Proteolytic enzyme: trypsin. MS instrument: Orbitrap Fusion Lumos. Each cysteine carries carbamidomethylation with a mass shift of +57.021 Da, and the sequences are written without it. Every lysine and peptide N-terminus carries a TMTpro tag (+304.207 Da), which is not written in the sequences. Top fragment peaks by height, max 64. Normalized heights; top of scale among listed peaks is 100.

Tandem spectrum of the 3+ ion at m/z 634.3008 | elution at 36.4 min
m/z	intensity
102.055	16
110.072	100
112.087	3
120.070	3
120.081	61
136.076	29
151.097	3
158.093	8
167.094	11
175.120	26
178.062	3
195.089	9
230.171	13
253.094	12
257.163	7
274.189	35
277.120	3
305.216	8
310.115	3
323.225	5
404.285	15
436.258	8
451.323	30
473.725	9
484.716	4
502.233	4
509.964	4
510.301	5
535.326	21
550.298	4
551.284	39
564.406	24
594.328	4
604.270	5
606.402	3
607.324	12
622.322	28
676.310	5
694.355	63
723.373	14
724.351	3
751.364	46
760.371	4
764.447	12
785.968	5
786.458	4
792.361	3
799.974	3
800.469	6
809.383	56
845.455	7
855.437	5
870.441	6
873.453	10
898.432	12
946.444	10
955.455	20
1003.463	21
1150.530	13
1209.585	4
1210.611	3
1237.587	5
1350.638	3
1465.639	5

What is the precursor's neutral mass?
Neutral mass = 3 × (m/z − 1.00728) = 1899.881 Da.

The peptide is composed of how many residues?
14 residues long.

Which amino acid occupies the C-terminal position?
Residue: arginine (R).

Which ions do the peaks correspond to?
175.120 → y1
274.189 → y2
550.298 → y4
607.324 → y5
694.355 → y6
809.383 → y7
946.444 → y8
473.725 → y8 2+
1003.463 → y9
502.233 → y9 2+
1150.530 → y10
1465.639 → y13
436.258 → b1
551.284 → b2
622.322 → b3
751.364 → b4
898.432 → b5
955.455 → b6
604.270 → b8 2+
158.093 → y1-NH3
257.163 → y2-NH3
792.361 → y7-NH3
594.328 → a3
723.373 → a4
870.441 → a5
167.094 → internal GH-CO
195.089 → internal GH
253.094 → internal HD
277.120 → internal EF
310.115 → internal GHD
102.055 → Imm-E
110.072 → Imm-H
112.087 → Imm-R-NH3
120.081 → Imm-F
305.216 → cleaved tag

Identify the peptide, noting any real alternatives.
MDAEFGHDSGFEVR, probability 99%

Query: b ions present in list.
b1, b2, b3, b4, b5, b6 and b8.